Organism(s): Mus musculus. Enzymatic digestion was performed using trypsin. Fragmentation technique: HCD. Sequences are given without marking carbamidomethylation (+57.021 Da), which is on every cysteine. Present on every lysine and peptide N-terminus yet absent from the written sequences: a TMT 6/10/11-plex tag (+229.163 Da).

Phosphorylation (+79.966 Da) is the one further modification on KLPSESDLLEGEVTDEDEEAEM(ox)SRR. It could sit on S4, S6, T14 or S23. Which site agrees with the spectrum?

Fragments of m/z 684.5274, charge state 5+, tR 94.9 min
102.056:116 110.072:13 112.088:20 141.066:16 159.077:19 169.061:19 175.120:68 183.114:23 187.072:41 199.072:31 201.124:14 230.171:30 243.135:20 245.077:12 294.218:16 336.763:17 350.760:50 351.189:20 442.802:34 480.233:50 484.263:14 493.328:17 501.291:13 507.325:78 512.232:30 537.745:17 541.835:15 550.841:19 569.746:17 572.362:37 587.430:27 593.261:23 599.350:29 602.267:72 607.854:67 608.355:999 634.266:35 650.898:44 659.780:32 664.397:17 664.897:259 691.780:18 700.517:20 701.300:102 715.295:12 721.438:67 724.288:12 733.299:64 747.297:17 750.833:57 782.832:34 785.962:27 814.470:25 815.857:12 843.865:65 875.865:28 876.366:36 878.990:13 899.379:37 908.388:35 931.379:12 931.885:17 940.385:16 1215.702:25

Modified at T14: KLPSESDLLEGEVT(ph)DEDEEAEM(ox)SRR. With the modification on T14 there is a fit to b7^2+ at 608.355, b8^2+ at 664.897 and b9^2+ at 721.438; with it on S6 there is not. On the basis of y8^2+ at 512.232, y10^2+ at 634.266 and y11^2+ at 691.780, the site that fits is T14, not S23. T14, not S4, is consistent with b5^2+ at 507.325, b7^2+ at 608.355 and b8^2+ at 664.897.

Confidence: high
Annotation: {"immonium E": 102.06, "immonium R-NH3": 112.09, "internal EG-CO": 159.08, "internal EG-H2O": 169.06, "y1": 175.12, "internal EG": 187.07, "whole tag": 230.17, "internal LE": 243.14, "internal DE": 245.08, "b1^2+": 294.22, "b2^2+": 350.76, "b4^2+": 442.80, "y8-CH4SO^2+": 480.23, "y4-CH4SO": 501.29, "b5^2+": 507.33, "y8^2+": 512.23, "y9-CH4SO^2+": 537.75, "b6-H2O^2+": 541.84, "b6^2+": 550.84, "y9^2+": 569.75, "b1": 587.43, "b7-H2O^2+": 599.35, "y10-CH4SO^2+": 602.27, "b7^2+": 608.36, "y10^2+": 634.27, "y11-CH4SO^2+": 659.78, "b8^2+": 664.90, "y11^2+": 691.78, "b2": 700.52, "b9^2+": 721.44, "y12-H3PO4^2+": 733.30, "y13-H3PO4^2+": 782.83, "b10^2+": 785.96, "b11^2+": 814.47, "y15-H3PO4^2+": 875.87, "y15-H3PO4^2+ isotope": 876.37, "b12^2+": 878.99, "y16-H3PO4^2+": 940.39, "b7": 1215.70}